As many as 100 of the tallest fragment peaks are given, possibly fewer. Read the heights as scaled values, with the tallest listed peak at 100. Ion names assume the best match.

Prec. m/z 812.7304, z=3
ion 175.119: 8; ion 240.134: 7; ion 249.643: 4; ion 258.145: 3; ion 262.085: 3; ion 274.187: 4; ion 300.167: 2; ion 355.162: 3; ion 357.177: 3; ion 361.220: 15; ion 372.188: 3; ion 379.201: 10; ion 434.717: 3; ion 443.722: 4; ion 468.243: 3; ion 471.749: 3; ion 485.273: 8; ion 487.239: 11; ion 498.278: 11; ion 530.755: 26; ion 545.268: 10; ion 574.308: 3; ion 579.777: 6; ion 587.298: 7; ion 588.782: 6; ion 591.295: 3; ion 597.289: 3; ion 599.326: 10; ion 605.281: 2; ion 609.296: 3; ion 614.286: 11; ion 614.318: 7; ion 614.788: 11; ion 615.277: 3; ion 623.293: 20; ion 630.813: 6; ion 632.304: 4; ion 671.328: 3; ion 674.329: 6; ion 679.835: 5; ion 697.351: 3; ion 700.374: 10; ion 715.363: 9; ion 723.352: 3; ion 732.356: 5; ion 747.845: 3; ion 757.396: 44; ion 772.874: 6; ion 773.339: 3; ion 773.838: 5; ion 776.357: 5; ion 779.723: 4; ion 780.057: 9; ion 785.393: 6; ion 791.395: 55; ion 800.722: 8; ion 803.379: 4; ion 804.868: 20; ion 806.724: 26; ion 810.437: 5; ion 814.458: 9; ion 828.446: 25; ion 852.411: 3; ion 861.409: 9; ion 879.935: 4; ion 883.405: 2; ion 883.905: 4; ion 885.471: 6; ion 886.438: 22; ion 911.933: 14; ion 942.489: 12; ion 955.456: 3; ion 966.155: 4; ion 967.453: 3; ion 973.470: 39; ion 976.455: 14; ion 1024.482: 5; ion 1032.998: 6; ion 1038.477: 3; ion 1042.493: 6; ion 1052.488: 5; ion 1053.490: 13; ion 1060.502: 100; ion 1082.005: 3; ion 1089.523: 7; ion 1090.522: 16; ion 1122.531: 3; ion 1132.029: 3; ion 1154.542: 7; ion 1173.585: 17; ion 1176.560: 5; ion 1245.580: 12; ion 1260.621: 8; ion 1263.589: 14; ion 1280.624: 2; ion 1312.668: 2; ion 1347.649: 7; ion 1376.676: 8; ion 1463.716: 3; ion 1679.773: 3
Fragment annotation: 175.119: y1 +R | 274.187: y2 +V | 361.220: y3 +S | 498.278: y4 +H | 249.643: y4^2 | 599.326: y5 +T | 300.167: y5^2 | 700.374: y6 +T | 757.396: y7 +G | 379.201: y7^2 | 886.438: y8 +E | 443.722: y8^2 | 973.470: y9 +S | 487.239: y9^2 | 1060.502: y10 +S | 530.755: y10^2 | 1173.585: y11 +I | 587.298: y11^2 | 1260.621: y12 +S | 630.813: y12^2 | 1347.649: y13 +S | 674.329: y13^2 | 747.845: y14^2 +M[Oxidation] | 776.357: y15^2 +G | 804.868: y16^2 +G | 861.409: y17^2 +L | 911.933: y18^2 +T | 976.455: y19^2 +E | 1032.998: y20^2 +L | 1154.542: y22^2 +EN | 258.145: b2 +KE | 372.188: b3 +N | 485.273: b4 +L | 614.318: b5 +E | 715.363: b6 +T | 828.446: b7 +L | 885.471: b8 +G | 942.489: b9 +G | 471.749: b9^2 | 1089.523: b10 +M[Oxidation] | 545.268: b10^2 | 1176.560: b11 +S | 588.782: b11^2 | 1263.589: b12 +S | 632.304: b12^2 | 1376.676: b13 +I | 1463.716: b14 +S | 732.356: b14^2 | 1679.773: b16 +SE | 1038.477: b20^2 | 1082.005: b21^2 +S | 955.456: y9-H2O | 1042.493: y10-H2O | 772.874: y16-CH4SO^2 | 852.411: y17-H2O^2 | 879.935: y18-CH4SO^2 | 967.453: y19-H2O^2 | 1024.482: y20-NH3^2 | 240.134: b2-H2O | 355.162: b3-NH3 | 468.243: b4-NH3 | 597.289: b5-NH3 | 697.351: b6-H2O | 810.437: b7-H2O | 579.777: b11-H2O^2 | 1245.580: b12-H2O | 623.293: b12-H2O^2 | 1312.668: b13-CH4SO | 679.835: b13-H2O^2 | 723.352: b14-H2O^2 | 1122.531: b22-H2O^2 | 791.395: p-CH4SO^3 | 806.724: p-H2O^3 | 262.085: int. GGM[Oxidation] | 357.177: int. ENL
Plausible peptides:
1. KENLETLGGM[Oxidation]SSISSEGTTHSVR [0.99]
Molecular formula: C98H166N30O40S
Error: +3.9 ppm
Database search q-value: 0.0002
Measured neutral mass: 2435.169 Da

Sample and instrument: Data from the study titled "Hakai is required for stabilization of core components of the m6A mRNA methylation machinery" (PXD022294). This one is from Drosophila melanogaster. Sample conditions: strain: S2R+; material: cells; silac mix: Hakai knockdown (heavy) vs lacZ control knockdown (light), forward. Peptides were generated by digestion with trypsin. How were the spectra acquired? On Q Exactive Plus, using HCD.